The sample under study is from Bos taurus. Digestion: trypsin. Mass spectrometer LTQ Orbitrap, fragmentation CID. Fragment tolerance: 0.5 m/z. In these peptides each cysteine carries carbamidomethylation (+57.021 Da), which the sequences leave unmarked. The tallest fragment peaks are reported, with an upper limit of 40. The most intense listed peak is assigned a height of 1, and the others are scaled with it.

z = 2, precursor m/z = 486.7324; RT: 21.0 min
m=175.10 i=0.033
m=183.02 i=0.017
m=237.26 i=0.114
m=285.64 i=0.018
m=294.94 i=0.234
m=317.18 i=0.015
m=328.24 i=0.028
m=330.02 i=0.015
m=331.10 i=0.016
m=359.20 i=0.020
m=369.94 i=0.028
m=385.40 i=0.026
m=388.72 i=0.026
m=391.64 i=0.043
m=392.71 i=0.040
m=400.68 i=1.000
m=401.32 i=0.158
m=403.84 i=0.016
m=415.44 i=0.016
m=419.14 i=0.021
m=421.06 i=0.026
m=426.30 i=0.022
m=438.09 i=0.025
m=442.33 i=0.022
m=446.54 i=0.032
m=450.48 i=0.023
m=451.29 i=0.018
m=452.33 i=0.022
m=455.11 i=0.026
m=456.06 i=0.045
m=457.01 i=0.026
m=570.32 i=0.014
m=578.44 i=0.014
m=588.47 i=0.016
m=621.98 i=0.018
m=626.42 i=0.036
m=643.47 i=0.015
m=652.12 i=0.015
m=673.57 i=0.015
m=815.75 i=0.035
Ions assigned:
mz,ion
175.10,y1
401.32,b4
Proposed sequence: QSQGDGQPR (prob. 0.20); else GDPDDAARR (prob. 0.20)
Measured neutral mass: 971.450 Da